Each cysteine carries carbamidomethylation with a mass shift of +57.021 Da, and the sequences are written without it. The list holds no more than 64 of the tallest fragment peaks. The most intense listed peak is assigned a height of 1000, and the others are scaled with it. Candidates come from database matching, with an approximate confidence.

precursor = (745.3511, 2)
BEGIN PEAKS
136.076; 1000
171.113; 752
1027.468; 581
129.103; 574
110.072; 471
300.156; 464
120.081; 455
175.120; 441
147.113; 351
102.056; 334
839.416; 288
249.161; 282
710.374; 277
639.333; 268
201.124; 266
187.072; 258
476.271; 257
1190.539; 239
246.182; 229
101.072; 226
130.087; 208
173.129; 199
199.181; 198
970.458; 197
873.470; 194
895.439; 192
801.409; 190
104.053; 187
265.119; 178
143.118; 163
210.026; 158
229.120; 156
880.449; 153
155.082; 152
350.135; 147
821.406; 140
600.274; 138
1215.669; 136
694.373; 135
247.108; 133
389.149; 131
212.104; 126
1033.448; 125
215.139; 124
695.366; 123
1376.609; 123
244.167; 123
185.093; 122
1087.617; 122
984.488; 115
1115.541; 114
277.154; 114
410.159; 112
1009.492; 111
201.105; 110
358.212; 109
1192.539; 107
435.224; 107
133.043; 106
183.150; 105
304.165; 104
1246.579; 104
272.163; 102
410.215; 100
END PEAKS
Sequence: LGEYGMEAYTEVK (0.99)
Monoisotopic mass: 1488.6806 Da; Precursor mass error: +4.7 ppm; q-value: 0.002; Protein match: aldehyde dehydrogenase (NAD(+)) (DPMN_103504, A0A9D4HA63); Measured neutral mass: 1488.688 Da; Cleavage: one end was not made by the enzyme
Explained peaks:
ion	m/z
imm E	102.056
imm M	104.053
y1-H2O	129.103
y1-NH3	130.087
imm Y	136.076
a2	143.118
y1	147.113
b2	171.113
internal GE	187.072
internal EV-CO	201.124
internal EV	229.120
y2	246.182
internal YT-H2O	247.108
internal YT	265.119
a3	272.163
b3	300.156
internal GEY	350.135
internal GMEA	389.149
y4	476.271
y5	639.333
y6	710.374
y7-H2O	821.406
y7	839.416
y8	970.458
y10	1190.539
y12	1376.609

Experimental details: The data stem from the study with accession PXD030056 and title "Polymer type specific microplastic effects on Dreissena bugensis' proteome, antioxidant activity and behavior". The origin of the sample is Dreissena rostriformis bugensis. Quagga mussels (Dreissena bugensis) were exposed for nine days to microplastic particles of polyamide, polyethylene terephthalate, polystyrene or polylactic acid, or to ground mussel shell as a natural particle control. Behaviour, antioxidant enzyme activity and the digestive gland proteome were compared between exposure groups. Recorded for this sample: material: digestive gland. Digested with trypsin. These spectra were measured on Q Exactive HF-X.